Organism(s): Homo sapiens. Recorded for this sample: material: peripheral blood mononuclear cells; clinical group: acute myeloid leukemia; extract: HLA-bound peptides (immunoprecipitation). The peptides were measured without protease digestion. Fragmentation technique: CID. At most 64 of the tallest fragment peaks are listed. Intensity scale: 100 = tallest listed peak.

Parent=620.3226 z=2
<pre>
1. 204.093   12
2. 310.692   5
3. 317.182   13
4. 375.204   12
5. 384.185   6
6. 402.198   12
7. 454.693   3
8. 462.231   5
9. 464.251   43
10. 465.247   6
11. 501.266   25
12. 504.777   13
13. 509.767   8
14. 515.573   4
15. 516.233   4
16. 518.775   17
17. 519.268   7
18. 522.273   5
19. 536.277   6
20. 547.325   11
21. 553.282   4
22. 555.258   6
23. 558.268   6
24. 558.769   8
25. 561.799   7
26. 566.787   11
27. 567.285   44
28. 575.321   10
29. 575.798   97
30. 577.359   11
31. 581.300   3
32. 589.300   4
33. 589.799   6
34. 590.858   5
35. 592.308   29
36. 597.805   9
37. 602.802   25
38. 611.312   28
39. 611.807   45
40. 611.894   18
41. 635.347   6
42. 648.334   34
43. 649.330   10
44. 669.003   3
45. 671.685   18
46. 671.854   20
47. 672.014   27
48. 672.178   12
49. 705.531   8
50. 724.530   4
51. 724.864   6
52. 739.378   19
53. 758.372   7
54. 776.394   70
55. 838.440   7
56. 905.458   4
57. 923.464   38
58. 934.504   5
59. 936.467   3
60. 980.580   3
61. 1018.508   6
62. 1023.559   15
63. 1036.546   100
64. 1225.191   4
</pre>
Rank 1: TDGKVFQFLNA
ID confidence: confident, 99%
Competing matches: none in contention
Modified residues: none | Chemical formula: C57H86N14O17 | Error: +0.9 ppm | Share of listed intensity explained: 67% | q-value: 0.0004 | Protein's organism: Homo sapiens | Measured neutral mass: 1238.631 Da | Stretches of unproven order: T1-D2, G3-K4
Annotated peaks: 1036.546: b9, 575.798: b10^2, 776.394: b7, 611.807: parent-NH3^2, 567.285: b10-NH3^2, 464.251: y4, 923.464: b8, 648.334: b6, 592.308: y5, 611.312: parent-H2O^2, 501.266: b5, 739.378: y6, 518.775: b9^2, 1023.559: y9, 317.182: y3, 402.198: b4, 375.204: internal VFQ, 566.787: b10-H2O^2, 509.767: b9-H2O^2, 838.440: y7, 384.185: b4-H2O, 522.273: internal VFQF, 462.231: b8^2, 905.458: b8-H2O